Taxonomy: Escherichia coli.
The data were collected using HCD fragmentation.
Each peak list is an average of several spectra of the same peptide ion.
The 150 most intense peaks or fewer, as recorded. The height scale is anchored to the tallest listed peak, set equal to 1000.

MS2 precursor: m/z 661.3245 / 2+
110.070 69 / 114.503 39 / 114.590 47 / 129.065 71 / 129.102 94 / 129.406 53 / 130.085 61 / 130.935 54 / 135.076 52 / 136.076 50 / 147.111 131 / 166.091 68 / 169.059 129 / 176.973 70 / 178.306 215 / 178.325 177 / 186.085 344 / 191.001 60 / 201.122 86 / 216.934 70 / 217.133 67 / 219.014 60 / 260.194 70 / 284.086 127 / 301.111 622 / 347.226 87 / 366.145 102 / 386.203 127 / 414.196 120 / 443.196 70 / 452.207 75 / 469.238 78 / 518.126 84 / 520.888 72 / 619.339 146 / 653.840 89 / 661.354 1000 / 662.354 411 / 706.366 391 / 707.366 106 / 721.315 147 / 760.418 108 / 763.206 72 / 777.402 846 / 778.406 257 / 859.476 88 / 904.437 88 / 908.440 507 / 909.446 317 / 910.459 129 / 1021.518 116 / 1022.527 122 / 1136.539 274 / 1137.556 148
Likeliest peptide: GQDLMASGNTTVK 0.99
Molecular formula: C53H92N16O21S; Backbone bonds with an ion: 8 of 12; Protein: Pilin (traA, P04737)
Annotated peaks:
147.111	y_1+
347.226	y_3+
619.339	y_6+
706.366	y_7+
777.402	y_8+
908.440	y_9+
1021.518	y_10+
1136.539	y_11+
186.085	b_2+
301.111	b_3+
414.196	b_4+
129.102	y_1-H2O+
130.085	y_1-NH3+
169.059	b_2-NH3+
284.086	b_3-NH3+
386.203	a_4+
201.122	int. TV
707.366	y_7+ M+1
778.406	y_8+ M+1
909.446	y_9+ M+1
910.459	y_9+ M+2
1022.527	y_10+ M+1
1137.556	y_11+ M+1